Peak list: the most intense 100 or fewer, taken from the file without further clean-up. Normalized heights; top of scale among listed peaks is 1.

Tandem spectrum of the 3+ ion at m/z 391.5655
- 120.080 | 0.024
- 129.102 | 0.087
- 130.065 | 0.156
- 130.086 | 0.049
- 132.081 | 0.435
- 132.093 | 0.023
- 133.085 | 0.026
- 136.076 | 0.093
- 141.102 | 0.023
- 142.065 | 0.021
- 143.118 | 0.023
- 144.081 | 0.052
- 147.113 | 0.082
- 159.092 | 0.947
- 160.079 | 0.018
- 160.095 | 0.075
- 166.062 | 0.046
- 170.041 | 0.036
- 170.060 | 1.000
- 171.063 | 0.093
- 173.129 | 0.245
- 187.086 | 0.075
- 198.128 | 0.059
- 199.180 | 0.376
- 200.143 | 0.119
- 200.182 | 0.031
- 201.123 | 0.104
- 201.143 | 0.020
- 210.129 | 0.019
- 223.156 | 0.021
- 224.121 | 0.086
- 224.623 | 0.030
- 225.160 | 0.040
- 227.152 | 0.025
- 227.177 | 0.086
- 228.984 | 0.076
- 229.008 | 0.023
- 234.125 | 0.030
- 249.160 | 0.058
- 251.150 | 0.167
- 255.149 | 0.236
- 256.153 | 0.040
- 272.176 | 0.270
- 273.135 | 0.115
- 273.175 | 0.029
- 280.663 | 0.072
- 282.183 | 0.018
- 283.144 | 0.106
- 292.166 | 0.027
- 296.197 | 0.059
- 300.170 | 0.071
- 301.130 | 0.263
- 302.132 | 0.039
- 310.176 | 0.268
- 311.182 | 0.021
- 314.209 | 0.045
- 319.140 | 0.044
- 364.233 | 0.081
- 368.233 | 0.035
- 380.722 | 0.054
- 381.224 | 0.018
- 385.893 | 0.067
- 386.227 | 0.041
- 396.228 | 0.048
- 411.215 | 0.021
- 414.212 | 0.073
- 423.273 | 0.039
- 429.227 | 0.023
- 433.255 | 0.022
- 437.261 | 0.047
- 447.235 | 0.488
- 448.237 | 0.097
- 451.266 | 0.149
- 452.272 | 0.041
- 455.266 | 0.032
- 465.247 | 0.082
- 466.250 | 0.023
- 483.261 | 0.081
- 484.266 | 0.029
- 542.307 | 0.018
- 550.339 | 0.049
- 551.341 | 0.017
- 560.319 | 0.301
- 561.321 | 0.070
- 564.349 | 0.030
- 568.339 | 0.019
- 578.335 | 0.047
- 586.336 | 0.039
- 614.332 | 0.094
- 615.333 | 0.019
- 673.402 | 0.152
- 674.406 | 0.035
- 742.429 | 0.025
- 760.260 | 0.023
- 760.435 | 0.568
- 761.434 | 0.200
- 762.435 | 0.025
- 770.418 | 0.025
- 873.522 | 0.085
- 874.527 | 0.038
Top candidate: WLLSIIHYK
Confidence in the match: secure
Other possibilities: none found
Mods: none
Monoisotopic mass: 1171.6754 Da
Mass error: -0.6 ppm
Bond coverage: 7 of 8
Precursor neutral mass: 1171.675 Da
Identified fragments: 129.102 (y1-H2O); 130.086 (y1-NH3); 136.076 (Y immonium); 147.113 (y1); 159.092 (W immonium); 160.095 (W immonium isotope); 224.121 (y3++); 224.623 (y3++ isotope); 272.176 (a2); 280.663 (y4++); 292.166 (y2-H2O); 296.197 (internal LLS-H2O); 300.170 (b2); 310.176 (y2); 311.182 (y2 isotope); 314.209 (internal LLS); 364.233 (internal IIH); 380.722 (y6++); 381.224 (y6++ isotope); 385.893 (p-NH3+++); 386.227 (p-NH3+++ isotope); 414.212 (internal IHY); 429.227 (y3-H2O); 437.261 (y7++); 447.235 (y3); 448.237 (y3 isotope); 451.266 (internal SIIH); 452.272 (internal SIIH isotope); 542.307 (y4-H2O); 560.319 (y4); 561.321 (y4 isotope); 673.402 (y5); 674.406 (y5 isotope); 742.429 (y6-H2O); 760.435 (y6); 761.434 (y6 isotope); 762.435 (y6 2nd isotope); 873.522 (y7); 874.527 (y7 isotope)

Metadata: Cleaved with trypsin. The instrument was Orbitrap Exploris 480, and the fragmentation method was HCD.